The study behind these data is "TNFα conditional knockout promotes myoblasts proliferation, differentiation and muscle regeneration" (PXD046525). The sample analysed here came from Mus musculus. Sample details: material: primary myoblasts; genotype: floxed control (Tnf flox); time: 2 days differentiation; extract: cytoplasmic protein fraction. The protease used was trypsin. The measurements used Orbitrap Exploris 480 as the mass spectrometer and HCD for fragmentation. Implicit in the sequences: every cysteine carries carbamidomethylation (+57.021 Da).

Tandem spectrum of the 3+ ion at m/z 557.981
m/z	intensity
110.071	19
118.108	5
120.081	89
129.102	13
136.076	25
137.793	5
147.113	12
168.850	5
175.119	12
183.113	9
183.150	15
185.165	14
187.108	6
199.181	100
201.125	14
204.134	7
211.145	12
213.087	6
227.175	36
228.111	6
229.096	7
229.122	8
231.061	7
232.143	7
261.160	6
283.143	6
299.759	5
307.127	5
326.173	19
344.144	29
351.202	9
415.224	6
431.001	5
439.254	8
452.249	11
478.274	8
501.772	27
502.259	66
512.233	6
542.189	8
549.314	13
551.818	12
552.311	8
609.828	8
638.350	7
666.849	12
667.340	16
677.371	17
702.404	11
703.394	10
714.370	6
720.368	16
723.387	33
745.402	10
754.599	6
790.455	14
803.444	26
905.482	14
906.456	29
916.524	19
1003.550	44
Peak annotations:
- imm. H, 110.07
- imm. F, 120.08
- y(1)-H2O, 129.10
- y(1), 147.11
- internal-SL-H2O, 183.11
- y(2)-NH3, 187.11
- a(2), 199.18
- internal-SL, 201.13
- y(2), 204.13
- b(2), 227.18
- internal-DD, 231.06
- internal-LDD, 344.14
- y(3), 351.20
- y(4), 452.25
- y(10)(2+), 551.82
- parent-NH3(3+), 552.31
- y(12)(2+), 666.85
- y(13)-H2O(2+), 714.37
- y(13)(2+), 723.39
- y(7), 803.44
- y(8), 916.52
- y(9), 1003.55
Peptide matches:
* LILDDVSLTHLTFGK	99%
PTMs: none | Formula: C77H126N18O23 | Monoisotopic mass: 1670.9243 Da | Share of listed intensity explained: 52% | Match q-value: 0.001 | Observed mass: 1670.921 Da | Order not fixed by the main ion series: T9-L11